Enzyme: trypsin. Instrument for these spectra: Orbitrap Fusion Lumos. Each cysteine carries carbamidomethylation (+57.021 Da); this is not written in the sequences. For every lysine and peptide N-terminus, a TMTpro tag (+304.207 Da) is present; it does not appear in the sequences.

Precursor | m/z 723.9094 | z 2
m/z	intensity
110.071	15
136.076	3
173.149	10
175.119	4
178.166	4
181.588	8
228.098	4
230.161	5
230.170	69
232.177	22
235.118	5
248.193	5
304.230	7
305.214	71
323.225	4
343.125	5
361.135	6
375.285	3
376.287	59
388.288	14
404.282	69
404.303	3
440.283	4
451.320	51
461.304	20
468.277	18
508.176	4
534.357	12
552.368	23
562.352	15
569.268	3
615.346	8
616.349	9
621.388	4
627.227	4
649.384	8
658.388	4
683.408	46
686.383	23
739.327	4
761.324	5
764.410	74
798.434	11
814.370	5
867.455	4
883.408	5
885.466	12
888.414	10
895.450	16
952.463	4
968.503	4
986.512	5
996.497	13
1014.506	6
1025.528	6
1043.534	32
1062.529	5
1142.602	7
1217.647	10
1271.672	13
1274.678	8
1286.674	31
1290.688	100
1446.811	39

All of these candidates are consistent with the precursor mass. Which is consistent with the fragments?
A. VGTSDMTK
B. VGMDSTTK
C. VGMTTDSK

VGTSDMTK, choice A.

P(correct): 99%
Annotated peaks: cleaved tag (305.214); int(GTSD) (361.135); a1 (376.287); b1 (404.282); y1 (451.320); b2 (461.304); a3 (534.357); y2 (552.368); b3 (562.352); a4 (621.388); b4 (649.384); y3 (683.408); b5 (764.410); y4 (798.434); y5-H2O (867.455); y5 (885.466); b6 (895.450); y6-H2O (968.503); y6 (986.512); b7 (996.497); y7-H2O (1025.528); y7 (1043.534); precursor (1446.811)